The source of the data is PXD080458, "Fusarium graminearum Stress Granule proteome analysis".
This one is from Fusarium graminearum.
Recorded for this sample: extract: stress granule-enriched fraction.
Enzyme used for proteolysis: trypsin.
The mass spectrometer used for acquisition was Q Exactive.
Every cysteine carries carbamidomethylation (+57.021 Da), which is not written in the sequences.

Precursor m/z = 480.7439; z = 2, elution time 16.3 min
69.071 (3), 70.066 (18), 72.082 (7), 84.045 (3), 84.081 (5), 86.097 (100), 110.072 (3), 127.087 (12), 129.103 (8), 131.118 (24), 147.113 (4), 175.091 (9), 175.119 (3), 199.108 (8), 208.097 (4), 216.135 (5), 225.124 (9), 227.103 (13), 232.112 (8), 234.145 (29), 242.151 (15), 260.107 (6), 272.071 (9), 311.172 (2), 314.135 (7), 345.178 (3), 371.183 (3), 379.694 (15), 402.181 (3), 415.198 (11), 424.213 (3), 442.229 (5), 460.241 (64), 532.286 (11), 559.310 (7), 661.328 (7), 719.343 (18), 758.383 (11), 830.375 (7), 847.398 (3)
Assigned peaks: 70.066 Imm-P, 72.082 Imm-V, 84.045 Imm-E-H2O, 84.081 Imm-K-NH3, 86.097 Imm-L/I, 129.103 y1-H2O, 147.113 y1, 199.108 internal-PE-CO, 216.135 y2-H2O, 225.124 b2-NH3, 227.103 internal-PE, 232.112 internal-CV-CO, 234.145 y2, 242.151 b2, 260.107 internal-CV, 314.135 internal-PES, 345.178 y3-H2O, 402.181 b3, 415.198 y7-H2O^2+, 442.229 y4-H2O, 460.241 y4, 559.310 y5, 719.343 y6, 830.375 y7-NH3, 847.398 y7
Proposed peptides:
- IQCVPESK: firm
Mods: only the fixed ones
Formula: C40H69N11O14S
Theoretical neutral mass: 959.4746 Da
Mass error: -1.4 ppm
Bond coverage: 6 of 7
Observed mass: 959.473 Da
Residues whose order the peaks leave open: P5-E6